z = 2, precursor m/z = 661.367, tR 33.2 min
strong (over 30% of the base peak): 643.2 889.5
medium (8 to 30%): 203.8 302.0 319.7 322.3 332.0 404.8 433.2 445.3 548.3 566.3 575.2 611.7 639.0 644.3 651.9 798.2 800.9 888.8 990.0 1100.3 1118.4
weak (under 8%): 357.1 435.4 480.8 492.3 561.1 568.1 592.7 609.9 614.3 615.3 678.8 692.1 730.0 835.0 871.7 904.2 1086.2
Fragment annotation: 203.8 -> y2 +GK, 332.0 -> y3 +Q, 889.5 -> y8, 575.2 -> y10++ +FL, 433.2 -> b4, 1118.4 -> b10, 566.3 -> y10-H2O++, 302.0 -> b3-H2O, 1100.3 -> b10-H2O, 445.3 -> y4 or y8++
Candidates, best first:
#1 ATFLPM(ox)TVIQGK	0.99
PTMs: oxidation on M6 | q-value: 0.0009 | Protein match: Chromosome partition protein Smc (smc, A0A2T5IAD7)

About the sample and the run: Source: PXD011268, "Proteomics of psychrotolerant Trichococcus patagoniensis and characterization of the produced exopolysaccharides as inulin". Sample species: Trichococcus patagoniensis. The sample: strain: DSM 18806T; material: cells; treatment: growth at 30 °C; extract: French press lysate, in-gel tryptic digest; fraction: gel slice d. The peptides come from proteins digested with trypsin. How were the spectra acquired? On LTQ Orbitrap, using CID. Fragment masses are of low resolution, good to about 0.5 m/z.